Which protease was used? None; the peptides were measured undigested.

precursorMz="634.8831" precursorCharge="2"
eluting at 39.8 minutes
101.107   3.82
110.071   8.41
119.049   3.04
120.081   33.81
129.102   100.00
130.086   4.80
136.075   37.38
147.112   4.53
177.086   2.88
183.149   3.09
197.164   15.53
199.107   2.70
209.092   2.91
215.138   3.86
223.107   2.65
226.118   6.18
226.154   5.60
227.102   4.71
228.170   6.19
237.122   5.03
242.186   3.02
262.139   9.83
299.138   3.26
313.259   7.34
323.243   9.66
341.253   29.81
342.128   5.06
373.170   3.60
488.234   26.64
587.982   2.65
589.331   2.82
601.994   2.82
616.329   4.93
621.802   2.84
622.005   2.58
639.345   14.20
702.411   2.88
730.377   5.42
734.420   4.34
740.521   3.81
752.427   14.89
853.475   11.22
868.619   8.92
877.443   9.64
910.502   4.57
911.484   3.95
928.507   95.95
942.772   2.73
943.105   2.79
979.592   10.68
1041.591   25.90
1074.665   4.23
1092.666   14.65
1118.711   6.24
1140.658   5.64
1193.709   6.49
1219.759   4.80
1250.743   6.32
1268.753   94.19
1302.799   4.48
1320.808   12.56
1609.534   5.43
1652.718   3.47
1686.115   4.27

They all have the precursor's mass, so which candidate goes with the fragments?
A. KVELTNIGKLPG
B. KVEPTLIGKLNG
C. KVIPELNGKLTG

KVIPELNGKLTG, choice C.

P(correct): 0.99
Peak identities: 101.107 a1, 177.086 y2, 228.170 b2, 313.259 a3, 323.243 b3-H2O, 341.253 b3, 589.331 y6, 639.345 internal PELNGK, 702.411 y7, 910.502 y9-H2O, 911.484 y9-NH3, 928.507 y9, 979.592 b9, 1041.591 y10, 1074.665 b10-H2O, 1092.666 b10, 1140.658 y11, 1268.753 precursor